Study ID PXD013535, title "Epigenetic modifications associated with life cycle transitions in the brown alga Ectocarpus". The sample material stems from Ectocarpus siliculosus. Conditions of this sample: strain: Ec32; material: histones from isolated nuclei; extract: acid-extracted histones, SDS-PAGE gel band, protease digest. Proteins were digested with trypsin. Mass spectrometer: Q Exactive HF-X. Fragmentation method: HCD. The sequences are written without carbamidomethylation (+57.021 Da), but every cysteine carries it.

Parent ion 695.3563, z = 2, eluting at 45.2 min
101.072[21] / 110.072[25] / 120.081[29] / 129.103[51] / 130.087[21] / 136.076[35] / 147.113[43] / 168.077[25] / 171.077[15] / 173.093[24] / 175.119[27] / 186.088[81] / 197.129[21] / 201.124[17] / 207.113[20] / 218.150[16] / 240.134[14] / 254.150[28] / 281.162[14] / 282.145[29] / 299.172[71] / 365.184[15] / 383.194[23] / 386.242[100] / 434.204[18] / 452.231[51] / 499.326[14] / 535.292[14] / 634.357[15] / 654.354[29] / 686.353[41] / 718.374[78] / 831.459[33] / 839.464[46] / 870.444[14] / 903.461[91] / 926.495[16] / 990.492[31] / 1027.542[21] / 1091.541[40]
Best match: QGITSPGDVM(ox)QLK (0.99)
Elemental formula: C58H100N16O21S; Bond coverage: 7 of 12; Organism: Ectocarpus siliculosus; Observed mass: 1388.698 Da
Labelled peaks: a1 = 101.072; y1-H2O = 129.103; y1-NH3 = 130.087; y1 = 147.113; b2-H2O = 168.077; b2 = 186.088; b3-H2O = 281.162; b3-NH3 = 282.145; b3 = 299.172; b4-NH3 = 383.194; y8^2 = 452.231; y4 = 535.292; y5 = 634.357; precursor-H2O^2 = 686.353; y8-CH4SO = 839.464; y8 = 903.461; y9-CH4SO = 926.495; y9 = 990.492; y10-CH4SO = 1027.542; y10 = 1091.541